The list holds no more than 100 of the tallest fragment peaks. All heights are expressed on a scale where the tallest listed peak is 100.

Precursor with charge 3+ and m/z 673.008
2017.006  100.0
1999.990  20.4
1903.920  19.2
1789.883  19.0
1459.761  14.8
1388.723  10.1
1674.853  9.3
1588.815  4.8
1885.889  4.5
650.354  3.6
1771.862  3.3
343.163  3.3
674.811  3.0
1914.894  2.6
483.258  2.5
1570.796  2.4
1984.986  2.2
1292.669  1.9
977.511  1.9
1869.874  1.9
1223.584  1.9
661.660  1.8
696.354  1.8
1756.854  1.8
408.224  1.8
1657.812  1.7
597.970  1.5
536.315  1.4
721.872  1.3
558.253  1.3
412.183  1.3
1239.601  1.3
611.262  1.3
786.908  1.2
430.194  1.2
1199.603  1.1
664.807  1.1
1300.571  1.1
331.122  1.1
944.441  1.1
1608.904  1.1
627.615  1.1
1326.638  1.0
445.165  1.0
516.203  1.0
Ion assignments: {"int DSQ": 331.12, "b3": 343.16, "y3": 408.22, "b4-H2O": 412.18, "b4": 430.19, "int NDSQ": 445.17, "int PKADA": 483.26, "y4": 536.32, "b5": 558.25, "y5": 650.35, "y13-NH3++": 721.87, "y8": 977.51, "b12": 1239.60, "y12": 1388.72, "y13": 1459.76, "y14-NH3": 1570.80, "y15-NH3": 1657.81, "y15": 1674.85, "b16": 1756.85, "y16-H2O": 1771.86, "y16": 1789.88, "y17-H2O": 1885.89, "y17": 1903.92, "p": 2017.01}
Shortlist:
* LNDSQAPKADAQQNKFNK 99%
PTMs: none
Molecular formula: C85H137N27O30
Calculated monoisotopic mass: 2016.0025 Da
Protein: Immunoglobulin G-binding protein A (spa, P38507)
Residues: 85-102
Neutral mass: 2016.002 Da
Residues whose order the peaks leave open: P7-D10, A11-Q12, N17-K18

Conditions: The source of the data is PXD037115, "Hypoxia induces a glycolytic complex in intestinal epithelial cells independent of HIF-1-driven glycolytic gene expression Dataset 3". Source species: Homo sapiens. Sample details: strain: Caco-2; material: cells. Digestion of the proteins employed trypsin. The instrument used was Q Exactive. Where isotope peaks gave a fragment's charge, it was converted to its singly charged m/z.